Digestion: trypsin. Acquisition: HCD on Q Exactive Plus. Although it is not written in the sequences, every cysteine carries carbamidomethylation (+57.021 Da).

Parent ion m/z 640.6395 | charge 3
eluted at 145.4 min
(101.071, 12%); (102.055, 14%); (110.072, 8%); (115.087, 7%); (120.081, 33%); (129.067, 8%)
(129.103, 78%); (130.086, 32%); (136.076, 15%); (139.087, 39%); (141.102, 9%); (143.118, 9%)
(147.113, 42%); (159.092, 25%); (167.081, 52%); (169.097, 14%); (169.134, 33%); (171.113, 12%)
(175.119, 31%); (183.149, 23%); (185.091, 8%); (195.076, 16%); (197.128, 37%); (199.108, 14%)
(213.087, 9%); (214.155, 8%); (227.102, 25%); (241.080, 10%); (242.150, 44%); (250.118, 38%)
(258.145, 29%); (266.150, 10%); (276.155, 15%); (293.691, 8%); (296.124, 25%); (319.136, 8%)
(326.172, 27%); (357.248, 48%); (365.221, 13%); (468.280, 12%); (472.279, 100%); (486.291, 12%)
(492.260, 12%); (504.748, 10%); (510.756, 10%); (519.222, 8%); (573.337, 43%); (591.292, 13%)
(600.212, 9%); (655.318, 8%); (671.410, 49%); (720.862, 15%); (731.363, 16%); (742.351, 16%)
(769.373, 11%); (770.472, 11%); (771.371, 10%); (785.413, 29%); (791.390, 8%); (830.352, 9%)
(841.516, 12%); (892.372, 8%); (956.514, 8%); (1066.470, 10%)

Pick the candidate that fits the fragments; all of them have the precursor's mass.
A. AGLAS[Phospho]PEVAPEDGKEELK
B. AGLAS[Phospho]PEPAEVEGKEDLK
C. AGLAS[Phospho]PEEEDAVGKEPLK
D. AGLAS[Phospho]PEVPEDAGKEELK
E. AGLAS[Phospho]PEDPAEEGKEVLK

Select C (AGLAS[Phospho]PEEEDAVGKEPLK). b and y ions matched to peaks: 4 for A, 4 for B, 9 for C, 4 for D and 4 for E.

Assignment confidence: 99%
Peak identities: 147.113 = y1 +K, 357.248 = y3 +PL, 486.291 = y4 +E, 671.410 = y6 +GK, 770.472 = y7 +V, 841.516 = y8 +A, 720.862 = y13^2, 129.067 = b2 +AG, 242.150 = b3 +L, 129.103 = y1-18, 130.086 = y1-17, 468.280 = y4-18, 101.071 = a2, 214.155 = a3, 600.212 = int PEEED, 102.055 = imm E